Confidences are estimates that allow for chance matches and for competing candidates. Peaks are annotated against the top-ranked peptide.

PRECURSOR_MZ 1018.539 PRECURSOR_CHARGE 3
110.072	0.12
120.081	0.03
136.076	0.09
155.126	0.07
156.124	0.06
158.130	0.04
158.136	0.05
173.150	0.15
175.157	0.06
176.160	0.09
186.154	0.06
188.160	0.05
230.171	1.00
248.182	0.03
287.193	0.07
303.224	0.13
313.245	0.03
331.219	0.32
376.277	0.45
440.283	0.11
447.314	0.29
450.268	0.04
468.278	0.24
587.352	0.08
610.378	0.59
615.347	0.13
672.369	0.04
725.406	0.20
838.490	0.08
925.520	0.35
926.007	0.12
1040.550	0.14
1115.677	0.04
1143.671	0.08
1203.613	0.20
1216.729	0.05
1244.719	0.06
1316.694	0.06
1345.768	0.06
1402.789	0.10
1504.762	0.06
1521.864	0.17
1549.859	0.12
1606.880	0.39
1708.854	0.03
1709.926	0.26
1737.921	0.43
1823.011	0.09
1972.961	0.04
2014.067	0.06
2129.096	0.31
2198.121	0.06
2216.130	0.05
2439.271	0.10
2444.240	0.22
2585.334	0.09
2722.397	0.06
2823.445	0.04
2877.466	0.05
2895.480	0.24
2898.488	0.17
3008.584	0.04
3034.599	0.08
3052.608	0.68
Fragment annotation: 230.17 -> cleaved tag, 610.38 -> y3, 376.28 -> y1, 1737.92 -> b13, 1606.88 -> b12, 925.52 -> y6, 331.22 -> b1, 2129.10 -> b16, 447.31 -> y2, 1709.93 -> a13, 468.28 -> b2, 2444.24 -> b19, 725.41 -> y4, 1203.61 -> y8, 1521.86 -> a11, 1040.55 -> y7, 615.35 -> b3, 303.22 -> a1, 1549.86 -> b11, 110.07 -> H immonium, 926.01 -> b14++, 440.28 -> a2, 1402.79 -> b10, 2439.27 -> y19, 136.08 -> Y immonium, 587.35 -> a3, 1143.67 -> b7, 838.49 -> y5, 2014.07 -> b15, 2198.12 -> b17-H2O, 1504.76 -> y11, 1345.77 -> b9, 1244.72 -> b8, 1316.69 -> y9, 1216.73 -> a8, 2216.13 -> b17, 450.27 -> b2-H2O, 672.37 -> b4, 1115.68 -> a7, 120.08 -> F immonium, 1708.85 -> y13
Top hit: (+229.16)-THFGGGK(+229.16)TTGFGMIYDSLDYAK(+229.16) 99%
Theoretical neutral mass: 3052.5937 Da
Intensity explained: 76%
Cleavages seen: 19 of 21
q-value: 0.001
Source protein: Small ribosomal subunit protein eS24 (RPS24, P62847)
Residues whose order the peaks leave open: G5-K7

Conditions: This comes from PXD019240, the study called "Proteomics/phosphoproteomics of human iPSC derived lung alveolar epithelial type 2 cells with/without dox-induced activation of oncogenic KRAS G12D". Organism of origin: Homo sapiens. Sample conditions: strain: iPSC line with NKX2-1 GFP and SFTPC tdTomato reporters; material: iPSC-derived alveolar epithelial type 2 cells; genotype: doxycycline-inducible KRAS G12D in AAVS1; extract: whole proteome; tmt mix: doxycycline vs vehicle. Proteolysis was carried out with trypsin. Instrument | Q Exactive HF-X. Multiply charged fragments may be listed at their singly charged m/z, since the data were charge-deconvoluted.